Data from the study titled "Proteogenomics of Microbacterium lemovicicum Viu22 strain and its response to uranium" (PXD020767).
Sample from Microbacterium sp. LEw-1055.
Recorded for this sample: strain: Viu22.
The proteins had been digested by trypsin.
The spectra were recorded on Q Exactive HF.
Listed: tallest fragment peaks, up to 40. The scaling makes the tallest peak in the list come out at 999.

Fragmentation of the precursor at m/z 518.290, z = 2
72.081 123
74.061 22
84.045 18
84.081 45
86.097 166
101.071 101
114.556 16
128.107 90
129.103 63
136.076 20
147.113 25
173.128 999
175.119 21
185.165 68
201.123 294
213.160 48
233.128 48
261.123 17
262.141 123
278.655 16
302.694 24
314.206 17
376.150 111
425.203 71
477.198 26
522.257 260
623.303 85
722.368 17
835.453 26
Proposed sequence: TVLVTPYDK - 0.99
Modifications: none | Molecular formula: C48H78N10O15 | Monoisotopic mass: 1034.5648 Da | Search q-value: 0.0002 | Measured neutral mass: 1034.565 Da | Order not shown by the fragments: T1-V2
Fragment matches: y1 at 147.113 | y2 at 262.141 | y3 at 425.203 | y4 at 522.257 | y5 at 623.303 | y6 at 722.368 | y7 at 835.453 | b2 at 201.123 | b3 at 314.206 | y1-H2O at 129.103 | a1 at 74.061 | a2 at 173.128 | internal VL-CO at 185.165 | internal VL at 213.160 | internal PY-CO at 233.128 | internal PY at 261.123 | internal PYD at 376.150 | internal TPYD at 477.198 | immonium V at 72.081 | immonium K-NH3 at 84.081 | immonium L/I at 86.097 | immonium Y at 136.076